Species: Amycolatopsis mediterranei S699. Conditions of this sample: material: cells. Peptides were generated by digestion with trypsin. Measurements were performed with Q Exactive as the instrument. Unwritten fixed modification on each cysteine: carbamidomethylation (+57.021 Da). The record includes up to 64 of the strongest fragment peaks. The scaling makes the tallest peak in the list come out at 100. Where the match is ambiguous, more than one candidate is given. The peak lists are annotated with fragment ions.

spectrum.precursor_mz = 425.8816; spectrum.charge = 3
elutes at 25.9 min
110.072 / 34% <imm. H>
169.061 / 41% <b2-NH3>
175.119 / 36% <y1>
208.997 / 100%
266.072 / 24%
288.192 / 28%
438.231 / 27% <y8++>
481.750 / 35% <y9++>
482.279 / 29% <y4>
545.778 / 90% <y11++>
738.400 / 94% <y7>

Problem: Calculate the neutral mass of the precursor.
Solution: From (m/z − 1.00728) × 3 we get 1274.623 Da.

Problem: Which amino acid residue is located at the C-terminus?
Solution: Arginine, written R.

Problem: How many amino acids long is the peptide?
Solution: Residue count: 13.

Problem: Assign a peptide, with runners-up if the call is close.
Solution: GQGASHGAQAVHR (99%)

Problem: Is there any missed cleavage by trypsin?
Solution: Missed sites: 0.

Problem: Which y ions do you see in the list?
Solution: y1, y4, y7, y8, y9 and y11.

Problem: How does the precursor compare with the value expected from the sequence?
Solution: Theory gives m/z 425.8816; the error is then +0.1 ppm.